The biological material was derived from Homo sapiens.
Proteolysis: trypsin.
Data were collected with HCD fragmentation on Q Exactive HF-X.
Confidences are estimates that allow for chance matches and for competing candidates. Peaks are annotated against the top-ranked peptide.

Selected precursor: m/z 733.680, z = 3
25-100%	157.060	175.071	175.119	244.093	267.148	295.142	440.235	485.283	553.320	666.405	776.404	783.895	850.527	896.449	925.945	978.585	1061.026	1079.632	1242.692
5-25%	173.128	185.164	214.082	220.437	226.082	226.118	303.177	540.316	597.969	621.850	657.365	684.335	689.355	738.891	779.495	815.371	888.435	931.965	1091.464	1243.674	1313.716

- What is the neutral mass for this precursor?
  Neutral mass: 2198.018 Da; formula: (m/z − 1.00728) × 3.

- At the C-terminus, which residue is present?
  R, that is, arginine.

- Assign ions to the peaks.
    175.119 y1 +R
  303.177 y2 +Q
  440.235 y3 +H
  553.320 y4 +L
  666.405 y5 +L
  779.495 y6 +L
  850.527 y7 +A
  978.585 y8 +Q
  1079.632 y9 +T
  540.316 y9++
  1242.692 y10 +Y
  621.850 y10++
  1313.716 y11 +A
  657.365 y11++
  738.891 y12++ +Y
  925.945 y16++
  175.071 b2 +SS
  888.435 y15-H2O++
  157.060 b2-H2O
  244.093 b3-H2O

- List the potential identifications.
  SSSSGSDDYAYTQALLLHQR
Certainty: 99%

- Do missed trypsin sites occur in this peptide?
  No.